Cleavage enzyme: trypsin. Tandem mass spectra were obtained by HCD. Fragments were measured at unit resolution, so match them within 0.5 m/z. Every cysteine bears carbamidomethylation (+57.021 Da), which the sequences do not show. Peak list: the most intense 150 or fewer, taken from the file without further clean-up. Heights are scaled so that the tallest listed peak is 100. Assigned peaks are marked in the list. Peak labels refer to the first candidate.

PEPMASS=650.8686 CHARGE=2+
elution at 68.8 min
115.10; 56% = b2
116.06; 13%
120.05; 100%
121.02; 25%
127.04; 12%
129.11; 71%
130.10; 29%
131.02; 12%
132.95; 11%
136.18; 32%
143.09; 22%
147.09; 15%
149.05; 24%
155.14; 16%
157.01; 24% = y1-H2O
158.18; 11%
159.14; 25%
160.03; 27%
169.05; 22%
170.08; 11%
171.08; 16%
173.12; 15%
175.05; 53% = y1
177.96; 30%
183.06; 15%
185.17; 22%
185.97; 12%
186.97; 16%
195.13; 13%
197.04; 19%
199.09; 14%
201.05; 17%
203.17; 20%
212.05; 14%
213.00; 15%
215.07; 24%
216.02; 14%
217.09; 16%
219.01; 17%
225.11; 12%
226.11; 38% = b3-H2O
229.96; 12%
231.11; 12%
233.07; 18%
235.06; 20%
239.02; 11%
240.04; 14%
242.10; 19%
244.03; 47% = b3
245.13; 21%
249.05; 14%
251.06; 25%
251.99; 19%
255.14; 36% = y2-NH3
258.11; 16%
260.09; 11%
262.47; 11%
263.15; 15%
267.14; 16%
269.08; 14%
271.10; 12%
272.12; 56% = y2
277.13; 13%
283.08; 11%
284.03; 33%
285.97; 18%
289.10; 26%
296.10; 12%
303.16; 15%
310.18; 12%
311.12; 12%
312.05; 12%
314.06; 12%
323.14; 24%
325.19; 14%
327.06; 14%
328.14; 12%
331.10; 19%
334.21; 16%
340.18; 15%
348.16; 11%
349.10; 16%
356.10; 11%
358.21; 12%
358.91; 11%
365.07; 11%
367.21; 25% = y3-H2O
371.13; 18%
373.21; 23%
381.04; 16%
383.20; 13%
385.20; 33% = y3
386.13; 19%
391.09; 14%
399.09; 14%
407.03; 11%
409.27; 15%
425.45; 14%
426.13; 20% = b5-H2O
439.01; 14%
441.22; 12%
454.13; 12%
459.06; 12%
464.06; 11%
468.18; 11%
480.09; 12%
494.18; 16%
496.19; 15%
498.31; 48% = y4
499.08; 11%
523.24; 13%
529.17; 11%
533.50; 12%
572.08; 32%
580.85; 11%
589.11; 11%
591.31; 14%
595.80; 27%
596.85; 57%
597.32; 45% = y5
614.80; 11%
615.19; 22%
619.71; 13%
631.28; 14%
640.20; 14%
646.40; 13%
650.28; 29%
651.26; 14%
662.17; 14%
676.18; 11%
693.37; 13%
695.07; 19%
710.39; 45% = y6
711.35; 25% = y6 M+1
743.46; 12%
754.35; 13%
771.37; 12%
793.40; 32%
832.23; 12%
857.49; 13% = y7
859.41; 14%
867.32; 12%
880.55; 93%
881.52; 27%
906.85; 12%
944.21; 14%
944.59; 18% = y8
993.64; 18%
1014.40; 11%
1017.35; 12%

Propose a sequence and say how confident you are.
GGELSM[Oxidation]LVLLPR
Confidence in the match: 99%

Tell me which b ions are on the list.
b2 and b3.

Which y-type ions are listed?
y1, y2, y3, y4, y5, y6, y7 and y8.